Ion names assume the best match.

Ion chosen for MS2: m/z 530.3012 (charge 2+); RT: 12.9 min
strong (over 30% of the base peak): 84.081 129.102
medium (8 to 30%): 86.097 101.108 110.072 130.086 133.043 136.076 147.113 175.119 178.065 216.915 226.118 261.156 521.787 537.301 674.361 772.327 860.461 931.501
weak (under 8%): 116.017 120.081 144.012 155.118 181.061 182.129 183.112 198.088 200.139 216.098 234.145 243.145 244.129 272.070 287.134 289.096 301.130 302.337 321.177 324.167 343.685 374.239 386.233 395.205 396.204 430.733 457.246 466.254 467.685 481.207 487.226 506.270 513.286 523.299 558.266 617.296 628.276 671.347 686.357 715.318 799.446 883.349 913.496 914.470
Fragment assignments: {"immonium K-17": 84.081, "y1-18": 129.102, "y1": 147.113, "y2": 261.156, "y8": 931.501, "y7": 860.461, "y1-17": 130.086, "y5": 674.361, "immonium H": 110.072, "immonium L/I": 86.097, "prec-17^2": 521.787, "immonium Y": 136.076, "a1": 101.108, "y4": 537.301, "y3": 374.239, "y2-17": 244.129, "b5": 523.299, "b2": 200.139, "b7": 799.446, "SVHY internal": 487.226, "b2-17": 183.112, "b8": 913.496, "b6": 686.357, "y8-17": 914.470, "SVH internal": 324.167, "VHYL internal": 513.286, "ASVH internal": 395.205, "y2-18": 243.145, "b8^2": 457.246, "b6^2": 343.685, "b2-18": 182.129, "y7^2": 430.733, "b5-17": 506.270, "y8^2": 466.254}
Leading candidate: KASVHYLNK 0.99
Calculated mass: 1058.5873 Da
Mass error: +0.5 ppm
Backbone bonds with an ion: 7 of 8
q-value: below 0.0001
From protein: LSU ribosomal protein L24E (QR46_3640, A0A132NQS8)
Organism: Giardia duodenalis
Stretches of unproven order: S3-V4
Another precursor seems to contribute: C(cam)QGSFC(cam)SSK, charge 2, m/z 530.71; its peaks: y2 234.145, b2 289.096, y3 321.177, y4 481.207, y5 628.276, y7 772.327

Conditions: The analysed material came from Giardia duodenalis assemblage B. Sample conditions: strain: WBC6; material: trophozoites; genotype: wild type (untransfected); medium: modified TYI-S-33. The protease here was trypsin. Mass spectrometer: Q Exactive HF. Fragmentation method: HCD.